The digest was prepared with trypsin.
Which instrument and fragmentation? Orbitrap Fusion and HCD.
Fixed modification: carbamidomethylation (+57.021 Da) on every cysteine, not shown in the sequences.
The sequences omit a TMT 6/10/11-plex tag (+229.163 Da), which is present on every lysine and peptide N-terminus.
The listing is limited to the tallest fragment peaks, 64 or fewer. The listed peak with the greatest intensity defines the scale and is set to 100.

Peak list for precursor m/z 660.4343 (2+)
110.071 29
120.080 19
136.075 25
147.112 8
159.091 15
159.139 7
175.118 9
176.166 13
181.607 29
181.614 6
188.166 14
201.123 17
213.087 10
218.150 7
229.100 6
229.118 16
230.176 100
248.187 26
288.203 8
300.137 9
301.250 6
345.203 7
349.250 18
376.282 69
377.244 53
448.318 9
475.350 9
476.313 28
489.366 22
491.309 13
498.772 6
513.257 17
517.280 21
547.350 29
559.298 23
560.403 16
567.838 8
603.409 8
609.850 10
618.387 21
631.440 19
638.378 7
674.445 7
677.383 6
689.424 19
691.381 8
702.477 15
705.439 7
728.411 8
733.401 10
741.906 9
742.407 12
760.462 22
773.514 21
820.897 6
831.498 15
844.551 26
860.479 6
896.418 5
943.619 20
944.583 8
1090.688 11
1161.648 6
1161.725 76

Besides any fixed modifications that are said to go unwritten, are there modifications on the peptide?
No, none to report.

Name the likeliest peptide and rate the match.
FVAAAAALK [0.99]

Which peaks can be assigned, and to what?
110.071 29 ?
120.080 19 imm F
136.075 25 ?
147.112 8 ?
159.091 15 ?
159.139 7 ?
175.118 9 ?
176.166 13 ?
181.607 29 ?
181.614 6 ?
188.166 14 ?
201.123 17 ?
213.087 10 ?
218.150 7 ?
229.100 6 ?
229.118 16 ?
230.176 100 ?
248.187 26 ?
288.203 8 ?
300.137 9 ?
301.250 6 ?
345.203 7 ?
349.250 18 a1
376.282 69 y1
377.244 53 b1
448.318 9 a2
475.350 9 ?
476.313 28 b2
489.366 22 y2
491.309 13 ?
498.772 6 ?
513.257 17 ?
517.280 21 ?
547.350 29 b3
559.298 23 ?
560.403 16 y3
567.838 8 ?
603.409 8 ?
609.850 10 ?
618.387 21 b4
631.440 19 y4
638.378 7 ?
674.445 7 ?
677.383 6 ?
689.424 19 b5
691.381 8 ?
702.477 15 y5
705.439 7 ?
728.411 8 ?
733.401 10 ?
741.906 9 ?
742.407 12 ?
760.462 22 b6
773.514 21 y6
820.897 6 ?
831.498 15 b7
844.551 26 y7
860.479 6 ?
896.418 5 ?
943.619 20 y8
944.583 8 b8
1090.688 11 ?
1161.648 6 ?
1161.725 76 ?

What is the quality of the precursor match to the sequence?
The error is +12.3 ppm, given a calculated m/z of 660.4262.

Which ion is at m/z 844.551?
The peak at m/z 844.551 is assigned to y7, which represents the last 7 residues (AAAAALK), charge 1+.

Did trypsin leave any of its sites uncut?
Zero missed sites.

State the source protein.
Succinate semialdehyde dehydrogenase [NAD(P)+] Sad (sad, P76149), residues 288 to 296.